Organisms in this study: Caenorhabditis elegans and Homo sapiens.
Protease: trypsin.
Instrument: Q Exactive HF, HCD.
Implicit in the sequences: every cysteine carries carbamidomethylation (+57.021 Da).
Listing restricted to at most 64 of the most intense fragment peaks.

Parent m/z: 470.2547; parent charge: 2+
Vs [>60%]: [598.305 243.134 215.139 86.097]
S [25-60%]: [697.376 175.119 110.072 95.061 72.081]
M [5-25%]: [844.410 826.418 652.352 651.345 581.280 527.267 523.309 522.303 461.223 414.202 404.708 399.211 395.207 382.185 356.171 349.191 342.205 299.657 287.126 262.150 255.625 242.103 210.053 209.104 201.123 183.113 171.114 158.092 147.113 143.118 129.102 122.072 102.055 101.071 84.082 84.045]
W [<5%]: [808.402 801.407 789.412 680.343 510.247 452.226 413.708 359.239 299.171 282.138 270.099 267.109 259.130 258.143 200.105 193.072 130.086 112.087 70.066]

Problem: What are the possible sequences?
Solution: LEVAQHSR
Estimated confidence: 0.99
Alternative assignments: n/a

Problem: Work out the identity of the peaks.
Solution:
mz,ion
86.10,imm(L/I)
243.13,b2
215.14,a2
598.31,y5
697.38,y6
110.07,imm(H)
175.12,y1
72.08,imm(V)
527.27,y4
399.21,y3
826.42,y7
262.15,y2
349.19,y6++
299.66,y5++
101.07,imm(Q)
102.06,imm(E)
404.71,y7-H2O++
382.19,y3-NH3
342.21,b3
255.63,y4-NH3++
158.09,y1-NH3
171.11,internal VA
143.12,internal VA-CO
84.05,imm(E-H2O)
581.28,y5-NH3
510.25,y4-NH3
200.11,internal AQ
680.34,y6-NH3
413.71,y7++
299.17,internal VAQ
808.40,y7-H2O
112.09,imm(R-NH3)

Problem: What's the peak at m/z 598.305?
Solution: The annotation at m/z 598.305 is y5, which stands for the last 5 residues (AQHSR), charge 1+.